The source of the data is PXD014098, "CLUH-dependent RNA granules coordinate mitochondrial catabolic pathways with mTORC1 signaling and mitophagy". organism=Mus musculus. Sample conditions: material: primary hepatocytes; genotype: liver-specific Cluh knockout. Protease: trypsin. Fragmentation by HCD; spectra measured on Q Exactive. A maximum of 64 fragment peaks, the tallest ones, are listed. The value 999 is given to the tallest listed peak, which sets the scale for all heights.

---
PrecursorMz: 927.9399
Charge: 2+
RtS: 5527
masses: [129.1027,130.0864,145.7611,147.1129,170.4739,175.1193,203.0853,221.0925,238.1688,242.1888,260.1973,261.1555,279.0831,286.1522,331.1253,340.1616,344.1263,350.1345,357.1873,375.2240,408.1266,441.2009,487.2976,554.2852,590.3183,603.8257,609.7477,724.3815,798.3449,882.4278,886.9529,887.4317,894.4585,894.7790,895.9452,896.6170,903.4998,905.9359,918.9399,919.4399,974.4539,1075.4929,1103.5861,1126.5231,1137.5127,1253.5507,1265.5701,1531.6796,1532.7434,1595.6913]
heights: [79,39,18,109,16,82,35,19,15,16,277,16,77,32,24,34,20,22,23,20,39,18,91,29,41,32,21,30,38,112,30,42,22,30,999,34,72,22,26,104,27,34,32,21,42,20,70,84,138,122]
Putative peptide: M[+15.9949]MEIMTREVQTNDLK [50%]; else MM[+15.9949]EIMTREVQTNDLK [45%]
The doubt is over which residue is modified.
Measured neutral mass: 1853.865 Da
Ion assignments for the leading candidate: y1 = 147.1129, y2 = 260.1973, y3 = 375.2240, y5 = 590.3183, y12^2+ = 724.3815, b2 = 279.0831, b3 = 408.1266, b9 = 1137.5127, b10 = 1265.5701, b13 = 1595.6913, b13^2+ = 798.3449, y1-H2O = 129.1027, y1-NH3 = 130.0864, y2-H2O = 242.1888, b3-CH4SO = 344.1263, b13-CH4SO = 1531.6796, precursor-CH4SO^2+ = 895.9452, precursor-H2O^2+ = 918.9399, TND internal = 331.1253